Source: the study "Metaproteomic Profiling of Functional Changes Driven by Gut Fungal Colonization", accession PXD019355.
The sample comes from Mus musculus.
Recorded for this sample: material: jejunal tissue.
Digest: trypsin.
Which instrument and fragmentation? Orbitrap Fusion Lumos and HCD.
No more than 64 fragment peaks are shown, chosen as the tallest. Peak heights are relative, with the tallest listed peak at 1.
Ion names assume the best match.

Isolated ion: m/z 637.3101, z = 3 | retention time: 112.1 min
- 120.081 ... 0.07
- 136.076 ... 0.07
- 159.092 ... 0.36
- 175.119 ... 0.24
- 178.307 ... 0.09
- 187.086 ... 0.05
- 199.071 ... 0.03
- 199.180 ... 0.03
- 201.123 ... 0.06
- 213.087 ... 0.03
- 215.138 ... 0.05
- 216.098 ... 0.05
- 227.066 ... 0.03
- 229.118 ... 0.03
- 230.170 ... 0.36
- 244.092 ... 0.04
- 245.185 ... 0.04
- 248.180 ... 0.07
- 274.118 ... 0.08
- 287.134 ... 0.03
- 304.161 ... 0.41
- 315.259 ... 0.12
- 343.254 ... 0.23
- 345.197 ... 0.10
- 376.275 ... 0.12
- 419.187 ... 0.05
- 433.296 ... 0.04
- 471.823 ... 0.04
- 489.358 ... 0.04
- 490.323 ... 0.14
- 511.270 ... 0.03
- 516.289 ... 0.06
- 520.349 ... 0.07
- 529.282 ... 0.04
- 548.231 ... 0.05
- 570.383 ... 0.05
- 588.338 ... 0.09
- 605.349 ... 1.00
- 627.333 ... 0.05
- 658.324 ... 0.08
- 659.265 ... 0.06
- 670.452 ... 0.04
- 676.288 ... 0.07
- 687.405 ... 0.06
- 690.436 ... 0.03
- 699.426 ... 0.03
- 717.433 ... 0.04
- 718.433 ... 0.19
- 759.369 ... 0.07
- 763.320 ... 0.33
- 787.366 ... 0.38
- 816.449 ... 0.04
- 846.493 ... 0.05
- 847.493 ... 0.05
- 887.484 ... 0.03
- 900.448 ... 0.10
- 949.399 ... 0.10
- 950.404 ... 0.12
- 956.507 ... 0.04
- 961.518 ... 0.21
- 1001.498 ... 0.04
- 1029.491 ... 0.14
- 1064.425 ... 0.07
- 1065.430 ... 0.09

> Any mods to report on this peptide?
Yes, it is modified: a TMT 6/10/11-plex tag on the N-terminus.

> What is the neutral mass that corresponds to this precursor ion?
1908.908 Da, which is the difference m/z − 1.00728 multiplied by 3.

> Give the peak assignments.
- 120.081: imm(F)
- 159.092: imm(W)
- 175.119: y1
- 201.123: int DL-CO
- 216.098: int SQ
- 229.118: int DL
- 230.170: cleaved tag
- 244.092: int QD
- 274.118: int WS
- 287.134: y2-NH3
- 304.161: y2
- 315.259: a1
- 343.254: b1
- 419.187: y3
- 490.323: b2
- 548.231: y4
- 605.349: b3
- 659.265: y5-NH3
- 676.288: y5
- 690.436: a4
- 718.433: b4
- 763.320: y6
- 846.493: b5
- 847.493: b5 M+1
- 949.399: y7
- 950.404: y7 M+1
- 961.518: b6
- 1064.425: y8
- 1065.430: y8 M+1

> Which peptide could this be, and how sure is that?
[TMT6plex]-IFDLQDWSQEDER
Certainty: confident

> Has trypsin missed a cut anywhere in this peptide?
No site was missed.